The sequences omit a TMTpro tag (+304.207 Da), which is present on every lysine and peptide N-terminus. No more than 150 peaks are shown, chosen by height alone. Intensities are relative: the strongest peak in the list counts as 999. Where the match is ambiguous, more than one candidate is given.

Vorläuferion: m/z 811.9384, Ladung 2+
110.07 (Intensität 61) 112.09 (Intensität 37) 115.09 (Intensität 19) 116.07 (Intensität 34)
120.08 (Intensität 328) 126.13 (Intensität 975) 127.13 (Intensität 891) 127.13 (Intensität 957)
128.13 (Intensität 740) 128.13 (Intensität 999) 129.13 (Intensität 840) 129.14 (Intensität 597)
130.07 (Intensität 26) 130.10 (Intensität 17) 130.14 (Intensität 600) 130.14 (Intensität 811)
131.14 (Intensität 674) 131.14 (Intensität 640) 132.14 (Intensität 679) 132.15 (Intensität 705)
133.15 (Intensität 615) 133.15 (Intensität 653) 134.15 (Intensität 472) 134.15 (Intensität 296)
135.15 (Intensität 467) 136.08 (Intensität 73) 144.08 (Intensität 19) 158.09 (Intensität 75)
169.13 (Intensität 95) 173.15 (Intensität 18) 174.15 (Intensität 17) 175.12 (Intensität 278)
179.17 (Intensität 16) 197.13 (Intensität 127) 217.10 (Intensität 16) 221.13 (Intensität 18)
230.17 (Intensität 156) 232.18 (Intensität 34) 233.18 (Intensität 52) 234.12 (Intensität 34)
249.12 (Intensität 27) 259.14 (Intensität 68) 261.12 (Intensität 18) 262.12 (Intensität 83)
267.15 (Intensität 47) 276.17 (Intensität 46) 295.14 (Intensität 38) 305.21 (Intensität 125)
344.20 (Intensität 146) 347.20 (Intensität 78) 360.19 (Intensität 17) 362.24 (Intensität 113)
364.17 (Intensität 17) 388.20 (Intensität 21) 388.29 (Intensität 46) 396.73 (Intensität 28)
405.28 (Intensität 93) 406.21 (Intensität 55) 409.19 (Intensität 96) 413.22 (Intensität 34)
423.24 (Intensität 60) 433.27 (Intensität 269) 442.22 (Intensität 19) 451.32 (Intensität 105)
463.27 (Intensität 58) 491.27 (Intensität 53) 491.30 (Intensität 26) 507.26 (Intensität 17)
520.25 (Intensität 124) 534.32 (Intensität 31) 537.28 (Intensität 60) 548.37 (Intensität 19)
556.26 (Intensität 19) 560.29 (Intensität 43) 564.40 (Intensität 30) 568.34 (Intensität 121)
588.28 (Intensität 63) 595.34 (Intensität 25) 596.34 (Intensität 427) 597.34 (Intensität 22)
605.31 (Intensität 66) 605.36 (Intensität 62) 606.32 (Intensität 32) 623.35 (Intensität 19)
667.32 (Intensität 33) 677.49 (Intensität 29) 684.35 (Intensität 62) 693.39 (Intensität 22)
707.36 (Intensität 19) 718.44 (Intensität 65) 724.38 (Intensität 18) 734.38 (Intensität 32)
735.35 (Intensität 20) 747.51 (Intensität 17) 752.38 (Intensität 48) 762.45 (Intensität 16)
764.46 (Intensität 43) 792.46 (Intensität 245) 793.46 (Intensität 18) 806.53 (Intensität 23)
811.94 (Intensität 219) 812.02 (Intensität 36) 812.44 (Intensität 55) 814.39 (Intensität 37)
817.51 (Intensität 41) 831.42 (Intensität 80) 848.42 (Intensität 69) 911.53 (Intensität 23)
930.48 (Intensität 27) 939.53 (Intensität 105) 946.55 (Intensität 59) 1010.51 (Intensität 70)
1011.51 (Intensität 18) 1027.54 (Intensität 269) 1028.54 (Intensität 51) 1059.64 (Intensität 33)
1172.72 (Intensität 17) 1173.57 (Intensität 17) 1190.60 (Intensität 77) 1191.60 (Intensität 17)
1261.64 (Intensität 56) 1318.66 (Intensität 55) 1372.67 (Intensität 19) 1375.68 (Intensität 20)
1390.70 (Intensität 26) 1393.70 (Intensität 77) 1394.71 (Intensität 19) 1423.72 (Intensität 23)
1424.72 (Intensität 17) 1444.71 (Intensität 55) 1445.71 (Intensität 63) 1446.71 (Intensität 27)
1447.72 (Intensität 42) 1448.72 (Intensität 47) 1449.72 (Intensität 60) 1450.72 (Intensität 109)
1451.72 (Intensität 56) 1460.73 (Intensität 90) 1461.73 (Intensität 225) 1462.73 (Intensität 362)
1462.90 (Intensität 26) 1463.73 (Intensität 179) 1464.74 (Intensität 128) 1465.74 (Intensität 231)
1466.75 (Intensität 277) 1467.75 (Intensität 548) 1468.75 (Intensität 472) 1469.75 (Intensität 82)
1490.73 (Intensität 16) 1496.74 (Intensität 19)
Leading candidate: GAYPVFFNFTR
Certainty: high, 99%
Other possibilities: none close
Molecular formula: C73[13C]7H112N16[15N]2O18
Calculated mass: 1621.8578 Da
Precursor mass error: +2.8 ppm
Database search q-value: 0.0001
From protein: Cytochrome P450 2F2 (Cyp2f2, P33267)
Position in protein: 99-109
Protein's organism: Mus musculus
Precursor neutral mass: 1621.862 Da
Ions assigned: reporter at 128.13 | reporter at 126.13 | reporter at 127.13 | reporter at 127.13 | reporter at 129.13 | reporter at 130.14 | reporter at 128.13 | reporter at 132.15 | reporter at 132.14 | reporter at 131.14 | reporter at 133.15 | reporter at 131.14 | reporter at 133.15 | reporter at 130.14 | reporter at 129.14 | reporter at 134.15 | reporter at 135.15 | b3 at 596.34 | imm F at 120.08 | reporter at 134.15 | y1 at 175.12 | b2 at 433.27 | y8 at 1027.54 | b5 at 792.46 | parent++ at 811.94 | int. PVF at 344.20 | intact tag at 305.21 | y4-NH3 at 520.25 | a3 at 568.34 | b1 at 362.24 | b6 at 939.53 | int. FFN at 409.19 | a2 at 405.28 | y6 at 831.42 | y9 at 1190.60 | y1-NH3 at 158.09 | imm Y at 136.08 | y8-NH3 at 1010.51 | y2-NH3 at 259.14 | int. PVFFN at 605.31 | y5 at 684.35 | y3 at 423.24 | y4 at 537.28 | y10 at 1261.64 | parent++ iso1 at 812.44 | y3-NH3 at 406.21 | int. PVFF at 491.27 | y8 iso1 at 1028.54 | int. PVFFNF at 752.38 | y2 at 276.17 | a5 at 764.46 | imm R-NH3 at 112.09 | y6-NH3 at 814.39 | y5-NH3 at 667.32 | y7 at 930.48 | a6 at 911.53 | b3 iso1 at 597.34 | b4 at 693.39 | int. FFNF at 556.26 | y8-NH3 iso1 at 1011.51 | b5 iso1 at 793.46 | int. YPV at 360.19 | y9-NH3 at 1173.57 | int. YPVF at 507.26 | y9 iso1 at 1191.60

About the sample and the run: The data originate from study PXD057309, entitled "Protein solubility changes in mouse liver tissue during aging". Source species: Mus musculus. Sample conditions: run type: fraction series; material: liver; fraction: 15. Proteolysis: trypsin. The mass spectrometer used was Orbitrap Exploris 480, with HCD as the fragmentation method.